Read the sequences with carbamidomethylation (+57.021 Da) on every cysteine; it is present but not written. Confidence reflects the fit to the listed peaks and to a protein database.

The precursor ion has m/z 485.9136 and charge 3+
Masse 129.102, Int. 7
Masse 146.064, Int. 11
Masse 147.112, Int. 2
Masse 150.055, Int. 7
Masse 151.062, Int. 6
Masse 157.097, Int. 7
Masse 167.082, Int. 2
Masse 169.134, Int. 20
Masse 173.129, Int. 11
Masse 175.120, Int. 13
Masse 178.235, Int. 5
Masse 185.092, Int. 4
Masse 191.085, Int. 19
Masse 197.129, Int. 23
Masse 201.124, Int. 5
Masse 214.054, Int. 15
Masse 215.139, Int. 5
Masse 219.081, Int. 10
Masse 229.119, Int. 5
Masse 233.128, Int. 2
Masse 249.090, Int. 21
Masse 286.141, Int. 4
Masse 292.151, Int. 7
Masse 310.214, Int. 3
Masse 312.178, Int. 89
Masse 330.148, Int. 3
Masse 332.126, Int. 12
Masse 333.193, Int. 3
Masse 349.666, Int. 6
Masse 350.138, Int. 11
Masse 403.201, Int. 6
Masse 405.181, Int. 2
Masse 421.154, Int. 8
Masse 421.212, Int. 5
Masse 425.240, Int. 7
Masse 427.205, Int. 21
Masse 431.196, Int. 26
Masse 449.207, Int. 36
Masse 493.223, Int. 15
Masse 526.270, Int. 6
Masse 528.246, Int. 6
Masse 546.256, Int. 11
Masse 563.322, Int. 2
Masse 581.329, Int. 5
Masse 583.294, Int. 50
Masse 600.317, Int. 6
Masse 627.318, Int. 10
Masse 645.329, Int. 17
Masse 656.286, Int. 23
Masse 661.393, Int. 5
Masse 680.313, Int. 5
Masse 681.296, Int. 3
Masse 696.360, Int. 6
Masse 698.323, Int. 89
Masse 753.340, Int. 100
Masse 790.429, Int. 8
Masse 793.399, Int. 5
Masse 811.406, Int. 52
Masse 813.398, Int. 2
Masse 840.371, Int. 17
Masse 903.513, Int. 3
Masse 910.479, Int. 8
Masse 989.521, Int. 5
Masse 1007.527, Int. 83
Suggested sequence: TM[+15.9949]TVPVIDGVDHR
Match probability: 99%
Modified residues: oxidation on M2
Elemental formula: C61H102N18O21S
Precursor error: +0.1 ppm
Matched intensity: 70%
Backbone bonds with an ion: 11 of 12
Protein match: Polypeptide N-acetylgalactosaminyltransferase (LOC113497274, A0A7E5VWR5)
Protein positions: 255-267
Species: Trichoplusia ni
Neutral mass: 1454.719 Da
Order taken from the database: T1-M2
Identified fragments: 175.120: y1; 312.178: y2; 427.205: y3; 526.270: y4; 583.294: y5; 292.151: y5++; 698.323: y6; 349.666: y6++; 811.406: y7; 910.479: y8; 1007.527: y9; 249.090: b2; 350.138: b3; 449.207: b4; 546.256: b5; 645.329: b6; 680.313: y6-H2O; 681.296: y6-NH3; 793.399: y7-H2O; 989.521: y9-H2O; 185.092: b2-CH4SO; 286.141: b3-CH4SO; 332.126: b3-H2O; 431.196: b4-H2O; 528.246: b5-H2O; 581.329: b6-CH4SO; 627.318: b6-H2O; 421.212: a4; 129.102: internal GV-CO; 157.097: internal GV; 169.134: internal VP-CO; 173.129: internal TV-CO; 197.129: internal VP; 201.124: internal TV; 229.119: internal ID; 310.214: internal PVI; 425.240: internal PVID

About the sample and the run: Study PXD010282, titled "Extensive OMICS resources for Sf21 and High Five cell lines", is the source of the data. The study's record names Spodoptera frugiperda and Trichoplusia ni. Cleavage enzyme: trypsin. Peaks come from MaxQuant's processed lists, in which most multiply charged fragments are given as 1+.